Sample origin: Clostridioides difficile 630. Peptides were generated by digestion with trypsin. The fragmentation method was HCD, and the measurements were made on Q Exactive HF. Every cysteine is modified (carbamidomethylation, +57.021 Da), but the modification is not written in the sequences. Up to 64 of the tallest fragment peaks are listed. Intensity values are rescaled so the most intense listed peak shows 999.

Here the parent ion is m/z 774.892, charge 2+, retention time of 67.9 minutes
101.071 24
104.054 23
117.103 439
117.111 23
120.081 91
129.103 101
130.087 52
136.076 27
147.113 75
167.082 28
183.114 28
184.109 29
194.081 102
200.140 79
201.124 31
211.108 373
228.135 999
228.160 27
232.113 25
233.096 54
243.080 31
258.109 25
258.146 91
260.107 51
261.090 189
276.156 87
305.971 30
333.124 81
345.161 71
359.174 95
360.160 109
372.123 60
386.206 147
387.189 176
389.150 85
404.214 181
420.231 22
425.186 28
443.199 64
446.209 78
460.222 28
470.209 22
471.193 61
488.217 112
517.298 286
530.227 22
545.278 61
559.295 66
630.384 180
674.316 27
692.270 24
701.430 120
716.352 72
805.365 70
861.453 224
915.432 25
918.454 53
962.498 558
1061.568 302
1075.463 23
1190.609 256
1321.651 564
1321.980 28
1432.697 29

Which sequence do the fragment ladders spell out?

The 2+ precursor ion, m/z 774.892, has neutral mass 1547.769 Da.

y series (read from the C-terminus; start 19.018, water plus a proton):
y1 147.113: +128.095 = K
y2 276.156: +129.043 = E
y3 404.214: +128.058 = Q
y4 517.298: +113.084 = L/I
y5 630.384: +113.086 = L/I
y6 701.430: +71.046 = A
y7 861.453: +160.023 = C(+57.02)
y8 962.498: +101.045 = T
y9 1061.568: +99.070 = V
y10 1190.609: +129.041 = E
y11 1321.651: +131.042 = M
What is left from the last y ion to MH+: 227.13 = a gap (could be A + R, or L/I + N, or Q + V, in either order)

The b ladder begins at 1.007 (a proton) and is read from the N-terminus:
b2 228.135: +227.128 = a gap (could be A + R, or L/I + N, or Q + V, in either order)
b3 359.174: +131.039 = M
b4 488.217: +129.043 = E

Partial sequence: [227.128 Da]MEVTCALLQEK. Each L may be isoleucine.

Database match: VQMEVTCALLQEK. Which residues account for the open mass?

VQ weighs 227.127, for the gap of 227.128.
Peptide mass: 1547.769 Da (calculated).

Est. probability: 99%
Peak identities:
m/z 101.071: imm Q
m/z 104.054: imm M
m/z 129.103: y1-H2O
m/z 130.087: y1-NH3
m/z 147.113: y1
m/z 183.114: VT-H2O internal
m/z 200.140: a2
m/z 201.124: VT internal
m/z 211.108: b2-NH3
m/z 228.135: b2
m/z 232.113: QM-CO internal
m/z 233.096: ME-CO internal
m/z 243.080: ME-H2O internal
m/z 258.109: QE internal
m/z 258.146: y2-H2O
m/z 260.107: QM internal
m/z 261.090: ME internal
m/z 276.156: y2
m/z 333.124: TCA internal
m/z 345.161: CAL internal
m/z 359.174: b3
m/z 360.160: MEV internal
m/z 386.206: y3-H2O
m/z 387.189: y3-NH3
m/z 389.150: QME internal
m/z 404.214: y3
m/z 446.209: TCAL internal
m/z 460.222: a4
m/z 470.209: b4-H2O
m/z 471.193: b4-NH3
m/z 488.217: b4
m/z 517.298: y4
m/z 630.384: y5
m/z 701.430: y6
m/z 716.352: y12-H2O++
m/z 861.453: y7
m/z 962.498: y8
m/z 1061.568: y9
m/z 1190.609: y10
m/z 1321.651: y11
m/z 1432.697: y12-NH3